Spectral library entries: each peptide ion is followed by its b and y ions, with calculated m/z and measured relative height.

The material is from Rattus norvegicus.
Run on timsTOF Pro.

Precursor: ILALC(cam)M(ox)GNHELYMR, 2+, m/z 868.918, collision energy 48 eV
298.213[70%] b3+
411.297[72%] b4+
469.223[32%] y3+
582.307[20%] y4+
711.349[72%] y5+
775.384[45%] b7+
848.408[14%] y6+
962.451[58%] y7+
1019.473[100%] y8+
1166.508[28%] y9+
1326.539[62%] y10+
1510.660[56%] y12+

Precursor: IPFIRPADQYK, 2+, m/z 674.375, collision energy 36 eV
358.213[63%] b3+
438.235[83%] y3+
553.262[61%] y4+
627.398[41%] b5+
721.352[41%] y6+
795.488[55%] b7+
877.453[71%] y7+
910.515[24%] b8+
990.537[44%] y8+
1038.573[100%] b9+
1137.605[47%] y9+
1201.636[61%] b10+
1234.658[56%] y10+

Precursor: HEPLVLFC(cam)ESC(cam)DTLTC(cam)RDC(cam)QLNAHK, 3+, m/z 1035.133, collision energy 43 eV
267.109[50%] b2+
477.246[11%] b4+
576.314[35%] b5+
870.425[45%] y7+
985.452[100%] y8+
989.930[42%] y16++
1117.487[29%] b18++
1264.543[48%] y20++
1410.614[8%] b23++
1419.146[47%] y23++

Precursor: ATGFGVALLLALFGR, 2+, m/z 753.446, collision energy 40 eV
533.272[100%] b6+
563.330[17%] y5+
676.414[29%] y6+
789.498[14%] y7+
902.582[15%] y8+
973.619[14%] y9+

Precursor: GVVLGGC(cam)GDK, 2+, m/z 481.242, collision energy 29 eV
319.161[20%] y3+
479.192[46%] y4+
536.213[20%] y5+
593.235[100%] y6+
706.319[65%] y7+
805.387[30%] y8+
904.456[3%] y9+

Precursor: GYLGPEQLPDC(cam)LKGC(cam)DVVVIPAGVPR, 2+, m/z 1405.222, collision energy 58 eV
272.172[38%] y2+
391.198[65%] b4+
428.262[95%] y4+
596.352[100%] y6+
617.293[9%] b6+
709.436[68%] y7+
808.504[50%] y8+
858.436[77%] b8+
907.572[46%] y9+
1006.641[56%] y10+
1121.668[33%] y11+

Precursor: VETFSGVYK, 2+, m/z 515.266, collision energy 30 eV
229.118[10%] b2+
310.176[13%] y2+
330.166[13%] b3+
409.245[8%] y3+
466.266[17%] y4+
553.298[36%] y5+
564.266[8%] b5+
621.288[7%] b6+
700.366[29%] y6+
801.414[100%] y7+
930.457[27%] y8+

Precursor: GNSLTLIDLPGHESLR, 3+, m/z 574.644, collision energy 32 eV
259.104[46%] b3+
375.235[67%] y3+
398.209[44%] y7++
454.751[75%] y8++
473.235[35%] b5+
504.278[25%] y4+
512.265[55%] y9++
568.807[69%] y10++
625.349[45%] y11++
641.337[29%] y5+
675.872[51%] y12++
698.358[41%] y6+
699.404[55%] b7+
795.411[100%] y7+
814.430[50%] b8+
908.495[60%] y8+
1023.522[38%] y9+
1024.567[14%] b10+
1136.606[40%] y10+